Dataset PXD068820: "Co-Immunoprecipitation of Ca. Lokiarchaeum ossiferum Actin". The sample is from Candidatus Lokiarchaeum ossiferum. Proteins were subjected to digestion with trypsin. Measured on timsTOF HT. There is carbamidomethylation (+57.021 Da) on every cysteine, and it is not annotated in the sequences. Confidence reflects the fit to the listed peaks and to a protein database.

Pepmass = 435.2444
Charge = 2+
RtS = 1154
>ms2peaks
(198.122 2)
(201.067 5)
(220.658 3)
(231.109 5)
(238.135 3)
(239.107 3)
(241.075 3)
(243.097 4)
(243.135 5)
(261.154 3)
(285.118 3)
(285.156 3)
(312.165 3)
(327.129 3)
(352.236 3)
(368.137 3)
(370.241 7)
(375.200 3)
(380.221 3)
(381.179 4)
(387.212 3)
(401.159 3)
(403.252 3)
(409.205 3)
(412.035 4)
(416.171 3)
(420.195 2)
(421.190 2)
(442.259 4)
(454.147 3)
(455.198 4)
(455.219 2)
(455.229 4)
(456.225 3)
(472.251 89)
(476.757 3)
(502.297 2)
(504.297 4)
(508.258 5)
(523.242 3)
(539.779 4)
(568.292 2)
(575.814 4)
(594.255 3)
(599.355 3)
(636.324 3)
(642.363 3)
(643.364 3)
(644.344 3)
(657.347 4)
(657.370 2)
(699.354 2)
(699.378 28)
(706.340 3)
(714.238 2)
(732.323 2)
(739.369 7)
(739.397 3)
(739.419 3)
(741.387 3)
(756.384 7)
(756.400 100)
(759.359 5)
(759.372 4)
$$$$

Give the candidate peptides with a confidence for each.
IGGGIPNNK
Estimated confidence: almost certain
Next best: -

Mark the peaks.
261.154 = y2 | 285.156 = b4 | 375.200 = y3 | 455.229 = y4-NH3 | 472.251 = y4 | 642.363 = y6 | 699.378 = y7 | 739.369 = y8-NH3 | 756.400 = y8